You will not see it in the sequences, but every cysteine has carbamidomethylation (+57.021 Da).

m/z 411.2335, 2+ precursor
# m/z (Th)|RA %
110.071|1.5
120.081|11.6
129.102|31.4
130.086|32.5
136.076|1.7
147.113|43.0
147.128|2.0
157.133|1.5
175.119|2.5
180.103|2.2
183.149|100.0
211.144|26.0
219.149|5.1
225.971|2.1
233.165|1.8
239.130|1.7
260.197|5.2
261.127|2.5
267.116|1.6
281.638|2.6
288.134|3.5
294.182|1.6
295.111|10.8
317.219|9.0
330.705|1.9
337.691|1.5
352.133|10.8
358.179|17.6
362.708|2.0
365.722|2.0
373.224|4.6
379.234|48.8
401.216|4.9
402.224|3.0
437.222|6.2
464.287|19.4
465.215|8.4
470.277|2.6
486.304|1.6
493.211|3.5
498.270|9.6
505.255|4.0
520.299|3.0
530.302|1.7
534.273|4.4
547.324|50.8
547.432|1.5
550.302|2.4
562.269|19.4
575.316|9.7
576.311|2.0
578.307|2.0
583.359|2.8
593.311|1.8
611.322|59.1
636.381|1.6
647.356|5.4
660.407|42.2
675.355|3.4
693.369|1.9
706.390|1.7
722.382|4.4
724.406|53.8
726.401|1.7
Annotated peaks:
immonium F: 120.081
y1-H2O: 129.102
y1-NH3: 130.086
y1: 147.113
a2: 183.149
b2: 211.144
y2: 260.197
int(IM[Oxidation]): 261.127
int(M[Oxidation]F-CO): 267.116
b3-CH4SO: 294.182
int(M[Oxidation]F): 295.111
y3: 317.219
int(M[Oxidation]FG): 352.133
b3: 358.179
y6++: 362.708
precursor-CH4SO++: 379.234
precursor-H2O++: 402.224
y4: 464.287
int(IM[Oxidation]FG): 465.215
b5-CH4SO: 498.270
a5: 534.273
y5-CH4SO: 547.324
b5: 562.269
y5: 611.322
a6: 647.356
y6-CH4SO: 660.407
b6: 675.355
y6: 724.406
Candidate: PIM[Oxidation]FGIK (almost certain, 99%)
Error: +0.9 ppm
Backbone bonds with an ion: 6 of 6
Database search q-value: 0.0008
Observed mass: 820.452 Da
Residues the ladder does not order: none

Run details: Source species: Scophthalmus maximus. Sample conditions: material: liver lipid droplets; time: 48 hours post-injection; treatment: PBS injection (control). Peptides were produced with trypsin as the protease. Run on Q Exactive HF, fragmented with HCD.